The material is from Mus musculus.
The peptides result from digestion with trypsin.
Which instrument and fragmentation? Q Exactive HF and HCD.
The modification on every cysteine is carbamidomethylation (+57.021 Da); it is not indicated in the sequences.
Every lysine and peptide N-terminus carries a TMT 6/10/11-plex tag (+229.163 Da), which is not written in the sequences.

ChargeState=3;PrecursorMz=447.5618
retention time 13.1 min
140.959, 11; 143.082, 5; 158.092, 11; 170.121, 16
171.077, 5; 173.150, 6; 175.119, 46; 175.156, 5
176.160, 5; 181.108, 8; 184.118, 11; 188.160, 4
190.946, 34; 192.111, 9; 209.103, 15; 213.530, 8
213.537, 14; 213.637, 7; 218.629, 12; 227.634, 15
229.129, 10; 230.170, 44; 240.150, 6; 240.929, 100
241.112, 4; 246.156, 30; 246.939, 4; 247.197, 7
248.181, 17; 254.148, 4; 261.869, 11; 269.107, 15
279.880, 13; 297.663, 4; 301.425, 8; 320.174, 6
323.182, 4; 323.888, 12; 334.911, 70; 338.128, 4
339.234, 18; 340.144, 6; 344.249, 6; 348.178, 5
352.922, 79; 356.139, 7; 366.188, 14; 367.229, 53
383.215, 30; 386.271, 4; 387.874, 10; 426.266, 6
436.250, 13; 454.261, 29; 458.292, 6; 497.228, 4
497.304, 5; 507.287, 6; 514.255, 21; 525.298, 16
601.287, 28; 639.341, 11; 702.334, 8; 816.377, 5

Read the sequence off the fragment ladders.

The uncharged mass of the precursor at m/z 447.5618 (3+) is 1339.664 Da.

Starting from water plus a proton (19.018), the y series reads from the C-terminus:
y1 175.119: +156.101 = R
y2 246.156: +71.037 = A
y3 383.215: +137.059 = H
y4 514.255: +131.040 = M
y5 601.287: +87.032 = S
y6 702.334: +101.047 = T
y7 816.377: +114.043 = N
From the end of the y ladder to the whole peptide (MH+): 524.29 = residues left unassigned

b series, read from the N-terminus, beginning at a proton (1.007):
b1 367.229: +366.222 = H with the terminal +229.16
b2 454.261: +87.032 = S
b3 525.298: +71.037 = A
b4 639.341: +114.043 = N

The peptide in the match is HSANTSMHAR, at 1339.662 Da by calculation.

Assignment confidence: 0.99
Assigned peaks: 175.119 y1, 246.156 y2, 383.215 y3, 192.111 y3++, 514.255 y4, 601.287 y5, 702.334 y6, 816.377 y7, 367.229 b1, 184.118 b1++, 454.261 b2, 227.634 b2++, 525.298 b3, 639.341 b4, 320.174 b4++, 158.092 y1-NH3, 229.129 y2-NH3, 366.188 y3-NH3, 497.228 y4-NH3, 436.250 b2-H2O, 218.629 b2-H2O++, 507.287 b3-H2O, 254.148 b3-H2O++, 339.234 a1, 426.266 a2, 497.304 a3, 181.108 internal HA-CO, 209.103 internal HA, 241.112 internal MH-CO, 269.107 internal MH, 338.128 internal SMH-H2O, 340.144 internal MHA, 356.139 internal SMH, 230.170 intact tag